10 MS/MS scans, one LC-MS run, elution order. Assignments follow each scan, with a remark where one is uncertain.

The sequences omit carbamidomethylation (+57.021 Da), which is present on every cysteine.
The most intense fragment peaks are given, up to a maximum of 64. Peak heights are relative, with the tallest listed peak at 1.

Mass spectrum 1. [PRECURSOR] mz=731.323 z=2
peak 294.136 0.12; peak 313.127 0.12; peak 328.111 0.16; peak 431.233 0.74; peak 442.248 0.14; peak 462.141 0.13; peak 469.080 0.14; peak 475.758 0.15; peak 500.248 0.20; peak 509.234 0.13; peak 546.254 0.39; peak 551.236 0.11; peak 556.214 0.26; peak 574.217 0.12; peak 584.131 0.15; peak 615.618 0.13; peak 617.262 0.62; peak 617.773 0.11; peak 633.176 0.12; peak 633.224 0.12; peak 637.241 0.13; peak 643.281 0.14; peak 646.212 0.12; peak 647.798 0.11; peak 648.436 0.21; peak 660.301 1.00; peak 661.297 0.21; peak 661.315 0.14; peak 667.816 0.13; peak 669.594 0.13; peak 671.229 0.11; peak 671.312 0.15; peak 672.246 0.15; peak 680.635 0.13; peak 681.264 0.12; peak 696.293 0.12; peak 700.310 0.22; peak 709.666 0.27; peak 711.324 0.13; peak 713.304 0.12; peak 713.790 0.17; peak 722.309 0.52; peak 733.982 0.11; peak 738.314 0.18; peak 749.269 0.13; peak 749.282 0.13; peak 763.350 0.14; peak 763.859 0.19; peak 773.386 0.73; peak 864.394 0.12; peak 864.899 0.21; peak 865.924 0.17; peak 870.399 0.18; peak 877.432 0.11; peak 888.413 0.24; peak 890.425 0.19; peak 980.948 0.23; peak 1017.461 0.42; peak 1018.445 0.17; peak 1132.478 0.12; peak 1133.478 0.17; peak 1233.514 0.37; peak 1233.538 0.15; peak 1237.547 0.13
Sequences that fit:
- EVTDEDLNN(deam)HFK (0.95)
Ion assignments: 431.233 (y(3)), 509.234 (y(8)²⁺), 546.254 (y(4)), 556.214 (b(5)-H2O), 617.262 (y(10)²⁺), 643.281 (y(5)-NH3), 660.301 (y(5)), 722.309 (parent-H2O²⁺), 773.386 (y(6)), 870.399 (y(7)-H2O), 888.413 (y(7)), 1017.461 (y(8)), 1132.478 (y(9)), 1233.538 (y(10))

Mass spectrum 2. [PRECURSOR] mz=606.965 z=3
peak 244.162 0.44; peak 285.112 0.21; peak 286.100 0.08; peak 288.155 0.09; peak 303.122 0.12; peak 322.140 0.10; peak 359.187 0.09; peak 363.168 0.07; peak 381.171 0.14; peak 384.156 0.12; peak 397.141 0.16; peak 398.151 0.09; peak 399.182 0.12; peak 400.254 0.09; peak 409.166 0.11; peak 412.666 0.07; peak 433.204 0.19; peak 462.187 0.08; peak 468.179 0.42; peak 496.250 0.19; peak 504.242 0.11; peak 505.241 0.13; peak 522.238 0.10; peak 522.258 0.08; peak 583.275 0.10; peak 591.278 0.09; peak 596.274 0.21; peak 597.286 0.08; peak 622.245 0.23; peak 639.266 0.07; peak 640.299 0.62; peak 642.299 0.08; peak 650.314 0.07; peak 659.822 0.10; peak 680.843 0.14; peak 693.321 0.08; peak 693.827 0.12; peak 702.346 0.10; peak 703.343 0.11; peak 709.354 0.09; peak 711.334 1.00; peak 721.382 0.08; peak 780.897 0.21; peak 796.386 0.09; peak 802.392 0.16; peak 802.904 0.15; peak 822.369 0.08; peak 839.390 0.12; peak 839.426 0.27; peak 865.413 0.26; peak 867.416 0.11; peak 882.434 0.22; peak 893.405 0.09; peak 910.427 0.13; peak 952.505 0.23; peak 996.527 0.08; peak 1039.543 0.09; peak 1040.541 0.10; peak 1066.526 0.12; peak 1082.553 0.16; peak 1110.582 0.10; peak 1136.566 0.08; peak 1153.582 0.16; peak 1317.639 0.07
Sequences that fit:
- SQSLSYASLK(carb)AGSHDPK (0.70)
Ion assignments: 244.162 (y(2)), 285.112 (b(3)-H2O), 286.100 (b(3)-NH3), 303.122 (b(3)), 359.187 (y(3)), 397.141 (int GSHD), 399.182 (b(4)-NH3), 409.166 (int SYAS), 433.204 (y(8)-NH3²⁺), 496.250 (y(4)), 583.275 (y(5)), 640.299 (y(6)), 650.314 (y(12)-NH3²⁺), 693.321 (y(7)-H2O), 693.827 (y(13)-NH3²⁺), 702.346 (y(13)²⁺), 711.334 (y(7)), 802.392 (y(15)²⁺), 865.413 (y(8)-NH3), 882.434 (y(8)), 1082.553 (y(10)), 1136.566 (y(11)-NH3), 1153.582 (y(11))

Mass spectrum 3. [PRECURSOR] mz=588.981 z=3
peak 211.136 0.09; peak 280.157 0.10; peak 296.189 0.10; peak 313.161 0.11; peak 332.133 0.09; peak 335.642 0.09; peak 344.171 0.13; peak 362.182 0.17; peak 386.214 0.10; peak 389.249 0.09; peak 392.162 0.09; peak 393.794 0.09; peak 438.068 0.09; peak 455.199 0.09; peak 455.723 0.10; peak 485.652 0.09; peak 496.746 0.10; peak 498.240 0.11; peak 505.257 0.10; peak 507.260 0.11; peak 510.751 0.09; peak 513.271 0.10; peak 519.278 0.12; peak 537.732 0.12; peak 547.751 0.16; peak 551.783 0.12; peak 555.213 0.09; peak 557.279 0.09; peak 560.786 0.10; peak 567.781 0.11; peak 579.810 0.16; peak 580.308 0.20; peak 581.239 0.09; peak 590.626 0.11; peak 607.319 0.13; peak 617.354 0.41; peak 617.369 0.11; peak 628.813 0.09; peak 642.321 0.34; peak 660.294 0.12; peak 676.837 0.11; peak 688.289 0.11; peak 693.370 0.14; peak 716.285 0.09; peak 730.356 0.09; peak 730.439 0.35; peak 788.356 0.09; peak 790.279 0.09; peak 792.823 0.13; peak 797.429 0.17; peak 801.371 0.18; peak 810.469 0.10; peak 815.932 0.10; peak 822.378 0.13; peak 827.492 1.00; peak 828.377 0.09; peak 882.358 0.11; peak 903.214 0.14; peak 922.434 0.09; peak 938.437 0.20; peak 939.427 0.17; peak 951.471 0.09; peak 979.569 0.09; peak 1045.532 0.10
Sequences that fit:
- HLEINPD(-h2o)HPIVETLR (0.40)
Ion assignments: 332.133 (int PD(-h2o)H), 344.171 (b(6)-NH3²⁺), 362.182 (b(3)-H2O), 389.249 (y(3)), 579.810 (y(10)²⁺), 580.308 (y(10)²⁺+i), 607.319 (b(5)), 617.369 (y(5)), 693.370 (y(12)²⁺), 730.356 (b(13)-H2O²⁺), 730.439 (y(6)), 801.371 (b(7)), 810.469 (y(7)-NH3), 827.492 (y(7)), 938.437 (b(8))

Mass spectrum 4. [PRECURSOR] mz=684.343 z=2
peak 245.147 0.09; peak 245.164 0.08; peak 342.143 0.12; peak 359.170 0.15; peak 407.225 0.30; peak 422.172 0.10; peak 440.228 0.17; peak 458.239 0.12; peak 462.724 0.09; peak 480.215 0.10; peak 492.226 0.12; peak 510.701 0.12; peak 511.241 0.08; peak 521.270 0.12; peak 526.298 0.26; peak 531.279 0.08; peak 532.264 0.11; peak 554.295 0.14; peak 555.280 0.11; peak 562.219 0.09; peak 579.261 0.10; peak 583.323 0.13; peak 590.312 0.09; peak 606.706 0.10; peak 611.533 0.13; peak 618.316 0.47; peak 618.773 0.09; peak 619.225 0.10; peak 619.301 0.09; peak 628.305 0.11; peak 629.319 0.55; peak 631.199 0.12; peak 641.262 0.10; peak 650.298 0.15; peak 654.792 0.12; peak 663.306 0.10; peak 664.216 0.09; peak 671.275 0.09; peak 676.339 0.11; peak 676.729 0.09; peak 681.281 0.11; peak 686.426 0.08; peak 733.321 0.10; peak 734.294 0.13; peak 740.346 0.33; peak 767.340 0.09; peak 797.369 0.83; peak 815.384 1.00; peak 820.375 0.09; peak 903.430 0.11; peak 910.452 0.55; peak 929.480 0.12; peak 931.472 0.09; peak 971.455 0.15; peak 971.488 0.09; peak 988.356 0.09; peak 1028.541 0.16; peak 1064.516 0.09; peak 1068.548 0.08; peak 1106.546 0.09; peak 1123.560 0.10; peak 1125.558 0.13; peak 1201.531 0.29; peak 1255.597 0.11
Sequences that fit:
- IMNVIGE(-h2o)PIDER (0.90)
Ion assignments: 342.143 (b(3)-NH3), 359.170 (b(3)), 440.228 (b(4)-H2O), 458.239 (b(4)), 532.264 (y(4)), 554.295 (b(5)-NH3), 629.319 (y(5)), 740.346 (y(6)), 797.369 (y(7)), 910.452 (y(8)), 1123.560 (y(10))

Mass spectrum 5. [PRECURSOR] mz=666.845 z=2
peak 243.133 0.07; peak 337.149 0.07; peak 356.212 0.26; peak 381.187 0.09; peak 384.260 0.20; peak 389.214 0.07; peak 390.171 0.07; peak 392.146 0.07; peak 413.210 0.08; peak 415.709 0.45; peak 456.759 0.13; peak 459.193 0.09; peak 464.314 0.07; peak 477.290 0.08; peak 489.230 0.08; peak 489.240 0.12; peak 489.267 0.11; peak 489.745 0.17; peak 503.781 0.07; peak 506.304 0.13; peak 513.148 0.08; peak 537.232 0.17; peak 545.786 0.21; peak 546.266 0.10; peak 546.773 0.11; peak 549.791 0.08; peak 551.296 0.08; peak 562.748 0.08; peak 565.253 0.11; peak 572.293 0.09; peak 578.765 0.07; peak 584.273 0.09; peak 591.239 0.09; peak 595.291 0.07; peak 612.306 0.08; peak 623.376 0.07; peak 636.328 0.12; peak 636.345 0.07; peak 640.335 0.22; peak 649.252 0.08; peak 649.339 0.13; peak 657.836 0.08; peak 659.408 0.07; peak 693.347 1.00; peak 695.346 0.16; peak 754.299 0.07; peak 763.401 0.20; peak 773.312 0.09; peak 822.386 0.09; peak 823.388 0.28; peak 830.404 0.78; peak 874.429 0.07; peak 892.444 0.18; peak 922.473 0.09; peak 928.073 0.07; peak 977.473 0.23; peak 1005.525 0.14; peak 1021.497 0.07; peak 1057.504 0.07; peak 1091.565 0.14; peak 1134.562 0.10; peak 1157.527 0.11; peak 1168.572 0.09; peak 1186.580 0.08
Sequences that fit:
- LELFHGPTGSFK (0.99)
Ion assignments: 243.133 (b(2)), 356.212 (b(3)), 415.709 (y(8)²⁺), 489.240 (y(9)²⁺), 545.786 (y(10)²⁺), 636.328 (y(6)), 640.335 (b(5)), 657.836 (parent-H2O²⁺), 693.347 (y(7)), 830.404 (y(8)), 977.473 (y(9)), 1021.497 (b(10)-H2O), 1168.572 (b(11)-H2O), 1186.580 (b(11))

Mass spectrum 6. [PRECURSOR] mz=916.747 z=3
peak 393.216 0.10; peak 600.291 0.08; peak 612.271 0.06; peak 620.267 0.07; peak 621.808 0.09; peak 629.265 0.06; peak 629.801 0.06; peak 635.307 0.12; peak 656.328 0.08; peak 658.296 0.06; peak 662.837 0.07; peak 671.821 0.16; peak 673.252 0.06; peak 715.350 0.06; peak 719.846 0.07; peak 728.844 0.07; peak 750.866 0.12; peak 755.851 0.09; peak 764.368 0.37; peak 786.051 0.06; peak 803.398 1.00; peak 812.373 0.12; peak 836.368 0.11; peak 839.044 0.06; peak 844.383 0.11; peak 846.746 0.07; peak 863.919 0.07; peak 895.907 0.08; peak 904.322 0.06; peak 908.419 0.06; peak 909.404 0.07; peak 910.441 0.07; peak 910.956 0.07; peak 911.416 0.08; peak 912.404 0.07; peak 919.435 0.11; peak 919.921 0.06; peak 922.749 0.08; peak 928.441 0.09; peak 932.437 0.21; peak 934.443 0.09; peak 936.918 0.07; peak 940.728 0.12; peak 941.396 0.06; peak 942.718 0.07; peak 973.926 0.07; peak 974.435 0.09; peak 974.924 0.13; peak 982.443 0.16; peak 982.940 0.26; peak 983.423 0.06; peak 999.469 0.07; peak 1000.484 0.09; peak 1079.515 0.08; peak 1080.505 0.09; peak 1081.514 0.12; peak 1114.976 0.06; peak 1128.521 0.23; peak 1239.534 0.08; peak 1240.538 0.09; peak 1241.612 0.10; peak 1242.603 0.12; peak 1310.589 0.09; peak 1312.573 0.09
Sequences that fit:
- AYHEQLSVAEIT(-h2o)NACFEPANQM(ox)VK (0.85)
Ion assignments: 393.216 (y(3)), 620.267 (y(10)²⁺), 629.265 (b(5)), 635.307 (y(5)), 662.837 (b(12)²⁺), 719.846 (b(13)²⁺), 803.398 (y(7)), 812.373 (b(7)-NH3), 910.441 (b(8)-H2O), 911.416 (b(8)-NH3), 928.441 (b(8)), 932.437 (y(8)), 982.443 (b(9)-NH3), 999.469 (b(9)), 1079.515 (y(9)), 1128.521 (b(10)), 1239.534 (y(10)), 1240.538 (y(10)+i), 1241.612 (b(11)), 1310.589 (y(11))

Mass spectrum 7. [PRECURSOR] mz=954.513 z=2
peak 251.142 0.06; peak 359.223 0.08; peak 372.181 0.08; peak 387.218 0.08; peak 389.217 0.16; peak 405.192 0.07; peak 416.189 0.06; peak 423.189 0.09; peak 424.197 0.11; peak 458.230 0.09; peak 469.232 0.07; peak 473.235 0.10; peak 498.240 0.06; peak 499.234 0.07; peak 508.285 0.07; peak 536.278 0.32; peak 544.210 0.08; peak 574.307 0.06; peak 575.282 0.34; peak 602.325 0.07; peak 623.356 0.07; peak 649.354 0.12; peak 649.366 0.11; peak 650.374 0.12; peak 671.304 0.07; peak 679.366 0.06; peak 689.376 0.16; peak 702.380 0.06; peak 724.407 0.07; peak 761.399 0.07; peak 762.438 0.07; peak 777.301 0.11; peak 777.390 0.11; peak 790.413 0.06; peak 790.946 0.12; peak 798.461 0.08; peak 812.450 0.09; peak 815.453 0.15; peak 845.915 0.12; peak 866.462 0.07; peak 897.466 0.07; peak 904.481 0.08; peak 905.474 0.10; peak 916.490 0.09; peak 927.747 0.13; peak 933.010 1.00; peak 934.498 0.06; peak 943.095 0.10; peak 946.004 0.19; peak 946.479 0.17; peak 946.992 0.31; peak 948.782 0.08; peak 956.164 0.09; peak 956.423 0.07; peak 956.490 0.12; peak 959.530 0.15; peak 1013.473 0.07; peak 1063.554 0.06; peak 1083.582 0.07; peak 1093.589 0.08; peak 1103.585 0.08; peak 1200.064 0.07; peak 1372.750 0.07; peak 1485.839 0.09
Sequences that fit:
- VGEHILK(carb)EGLTIWNQK (0.40)
Ion assignments: 372.181 (y(3)-NH3), 389.217 (y(3)), 405.192 (b(4)-H2O), 508.285 (a(5)), 536.278 (b(5)), 602.325 (b(11)-NH3²⁺), 649.366 (b(6)), 946.004 (parent-NH3²⁺), 959.530 (y(8)), 1372.750 (y(11)), 1485.839 (y(12))

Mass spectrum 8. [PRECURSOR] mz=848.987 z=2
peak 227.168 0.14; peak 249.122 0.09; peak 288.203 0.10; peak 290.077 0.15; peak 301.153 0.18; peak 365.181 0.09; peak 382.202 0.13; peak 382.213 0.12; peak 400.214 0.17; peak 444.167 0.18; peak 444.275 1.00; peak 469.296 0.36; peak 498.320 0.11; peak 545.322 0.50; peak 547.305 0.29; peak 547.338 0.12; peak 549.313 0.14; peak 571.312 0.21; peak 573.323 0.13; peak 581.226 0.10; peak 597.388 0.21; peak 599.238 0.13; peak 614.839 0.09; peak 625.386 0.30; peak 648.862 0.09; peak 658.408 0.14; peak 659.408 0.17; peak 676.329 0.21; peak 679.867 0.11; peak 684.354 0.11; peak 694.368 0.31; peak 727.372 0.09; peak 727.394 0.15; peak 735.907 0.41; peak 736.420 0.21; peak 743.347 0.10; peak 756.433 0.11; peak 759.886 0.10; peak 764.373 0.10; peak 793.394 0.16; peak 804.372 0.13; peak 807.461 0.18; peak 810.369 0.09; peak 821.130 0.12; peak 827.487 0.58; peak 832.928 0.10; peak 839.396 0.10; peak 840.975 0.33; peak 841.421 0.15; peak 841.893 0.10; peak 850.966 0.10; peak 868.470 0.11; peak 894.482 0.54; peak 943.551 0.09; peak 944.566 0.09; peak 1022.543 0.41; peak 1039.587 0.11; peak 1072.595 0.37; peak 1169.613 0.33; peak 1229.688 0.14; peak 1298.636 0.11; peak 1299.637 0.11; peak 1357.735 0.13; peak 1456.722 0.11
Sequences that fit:
- LLLEGVENK(carb)LTPSLK (0.90)
Ion assignments: 444.275 (y(4)), 469.296 (b(4)), 545.322 (y(5)), 614.839 (y(11)²⁺), 625.386 (b(6)), 658.408 (y(6)), 727.394 (y(13)-NH3²⁺), 735.907 (y(13)²⁺), 736.420 (b(7)-H2O), 868.470 (b(8)), 943.551 (y(8)), 1022.543 (b(9)-NH3), 1039.587 (b(9)), 1072.595 (y(9)), 1357.735 (y(12))

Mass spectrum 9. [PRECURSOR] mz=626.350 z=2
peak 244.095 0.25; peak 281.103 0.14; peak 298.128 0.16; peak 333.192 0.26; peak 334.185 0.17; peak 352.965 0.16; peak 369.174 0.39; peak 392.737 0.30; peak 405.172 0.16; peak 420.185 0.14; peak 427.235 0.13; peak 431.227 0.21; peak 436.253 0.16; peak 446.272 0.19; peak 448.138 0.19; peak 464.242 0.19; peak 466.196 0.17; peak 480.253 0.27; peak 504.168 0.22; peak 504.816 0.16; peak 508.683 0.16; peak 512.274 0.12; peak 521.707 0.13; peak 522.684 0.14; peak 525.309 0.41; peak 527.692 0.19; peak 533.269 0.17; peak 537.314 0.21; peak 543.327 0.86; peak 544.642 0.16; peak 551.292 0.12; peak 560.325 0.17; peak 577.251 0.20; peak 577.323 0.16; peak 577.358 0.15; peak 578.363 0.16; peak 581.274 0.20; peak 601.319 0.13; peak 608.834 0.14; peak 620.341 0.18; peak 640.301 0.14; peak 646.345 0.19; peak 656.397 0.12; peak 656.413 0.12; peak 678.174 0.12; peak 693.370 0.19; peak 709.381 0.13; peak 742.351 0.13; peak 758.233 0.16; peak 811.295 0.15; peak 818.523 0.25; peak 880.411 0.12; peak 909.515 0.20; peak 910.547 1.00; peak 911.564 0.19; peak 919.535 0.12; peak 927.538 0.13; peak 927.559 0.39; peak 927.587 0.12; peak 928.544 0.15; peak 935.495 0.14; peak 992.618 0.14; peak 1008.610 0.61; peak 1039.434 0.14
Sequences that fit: not identified

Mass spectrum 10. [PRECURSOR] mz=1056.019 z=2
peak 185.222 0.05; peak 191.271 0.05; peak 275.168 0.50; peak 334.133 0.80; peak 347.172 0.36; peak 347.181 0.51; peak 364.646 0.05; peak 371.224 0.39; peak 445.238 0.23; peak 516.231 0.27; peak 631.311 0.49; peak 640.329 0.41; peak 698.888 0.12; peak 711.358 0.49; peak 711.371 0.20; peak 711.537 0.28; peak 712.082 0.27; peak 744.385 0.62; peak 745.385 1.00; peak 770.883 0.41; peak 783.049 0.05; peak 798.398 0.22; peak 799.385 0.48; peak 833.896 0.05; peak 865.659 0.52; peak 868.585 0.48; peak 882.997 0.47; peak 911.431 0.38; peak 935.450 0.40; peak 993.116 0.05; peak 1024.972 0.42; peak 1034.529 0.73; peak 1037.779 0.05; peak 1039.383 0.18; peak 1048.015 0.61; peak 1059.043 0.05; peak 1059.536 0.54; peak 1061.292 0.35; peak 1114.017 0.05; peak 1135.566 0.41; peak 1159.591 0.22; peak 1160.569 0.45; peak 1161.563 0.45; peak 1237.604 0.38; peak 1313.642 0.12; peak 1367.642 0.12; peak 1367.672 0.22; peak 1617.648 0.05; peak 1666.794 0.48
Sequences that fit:
- (fo)-FGIVEGLMTTVHSYTATQK (0.85)
Ion assignments: 275.168 (y(2)), 445.238 (b(4)), 631.311 (b(6)), 711.371 (y(6)), 744.385 (b(7)), 798.398 (y(7)), 833.896 (y(15)²⁺), 935.450 (y(8)), 1034.529 (y(9)), 1059.536 (b(10)-H2O), 1135.566 (y(10)), 1313.642 (b(12)), 1367.672 (y(12)), 1666.794 (y(15))

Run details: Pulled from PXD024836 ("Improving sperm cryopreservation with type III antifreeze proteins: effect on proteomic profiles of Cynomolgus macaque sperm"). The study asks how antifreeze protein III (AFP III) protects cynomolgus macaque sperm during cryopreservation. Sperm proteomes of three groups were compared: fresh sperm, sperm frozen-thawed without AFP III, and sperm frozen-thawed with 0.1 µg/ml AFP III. Recorded for this sample: organism: Macaca fascicularis; material: sperm. Proteins were subjected to digestion with trypsin. Data acquired on timsTOF Pro.